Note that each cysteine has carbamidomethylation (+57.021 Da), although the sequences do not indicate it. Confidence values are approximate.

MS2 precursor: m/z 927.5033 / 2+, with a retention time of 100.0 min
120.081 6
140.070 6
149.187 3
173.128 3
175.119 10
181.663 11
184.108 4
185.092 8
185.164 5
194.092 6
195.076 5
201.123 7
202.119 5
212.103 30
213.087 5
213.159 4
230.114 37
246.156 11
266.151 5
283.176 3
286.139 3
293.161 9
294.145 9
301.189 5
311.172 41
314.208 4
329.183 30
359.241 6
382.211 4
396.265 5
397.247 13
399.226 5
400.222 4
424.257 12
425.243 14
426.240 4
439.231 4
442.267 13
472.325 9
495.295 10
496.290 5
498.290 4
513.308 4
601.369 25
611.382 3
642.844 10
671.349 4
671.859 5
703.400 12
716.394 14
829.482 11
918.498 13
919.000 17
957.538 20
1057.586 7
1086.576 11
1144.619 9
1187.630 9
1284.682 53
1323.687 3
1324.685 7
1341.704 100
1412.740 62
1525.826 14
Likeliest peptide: QTVIAGPTEQIDELIAR
Estimated probability: 99%
Modified residues: none | Mass error: +1.4 ppm | Intensity explained: 79% | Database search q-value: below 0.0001 | Precursor neutral mass: 1852.992 Da | Order not shown by the fragments: Q1-T2
Peak assignments:
173.128,int TV-CO
175.119,y1+
185.164,int VI-CO
201.123,int TV
202.119,a2+
212.103,b2-H2O+
213.087,b2-NH3+
213.159,int VI
230.114,b2+
246.156,y2+
301.189,a3+
311.172,b3-H2O+
314.208,int TVI
329.183,b3+
359.241,y3+
424.257,b4-H2O+
425.243,b4-NH3+
442.267,b4+
472.325,y4+
495.295,b5-H2O+
513.308,b5+
601.369,y5+
642.844,y11++
671.349,y12++
716.394,y6+
829.482,y7+
918.498,prec-H2O++
919.000,prec-H2O++ 13C
957.538,y8+
1086.576,y9+
1187.630,y10+
1284.682,y11+
1323.687,y12-H2O+
1324.685,y12-NH3+
1341.704,y12+
1412.740,y13+
1525.826,y14+

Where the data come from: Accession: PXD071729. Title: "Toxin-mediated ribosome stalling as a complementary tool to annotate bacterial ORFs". The sample material stems from Mycobacterium tuberculosis H37Rv. Cleaved with trypsin. The mass spectrometer used for acquisition was Orbitrap Eclipse.